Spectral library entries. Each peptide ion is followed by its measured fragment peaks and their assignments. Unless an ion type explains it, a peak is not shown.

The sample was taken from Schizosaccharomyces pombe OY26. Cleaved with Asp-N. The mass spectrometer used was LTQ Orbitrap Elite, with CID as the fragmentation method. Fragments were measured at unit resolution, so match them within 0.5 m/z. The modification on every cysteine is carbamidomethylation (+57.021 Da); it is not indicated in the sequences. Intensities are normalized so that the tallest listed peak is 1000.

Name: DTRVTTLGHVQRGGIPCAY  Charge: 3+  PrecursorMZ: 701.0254
    m/z=491.31, I=78 b9 2+
    m/z=510.25, I=141 y4
    m/z=540.81, I=21 b10 2+
    m/z=617.26, I=213 b17 3+
    m/z=658.13, I=26 y12 2+
    m/z=662.99, I=159 y18 3+
    m/z=796.80, I=1000 b15 2+
    m/z=844.55, I=31 b8
    m/z=924.99, I=32 b17 2+
    m/z=960.70, I=72 b18 2+
    m/z=1021.53, I=24 y9
Conf.: firm, 99%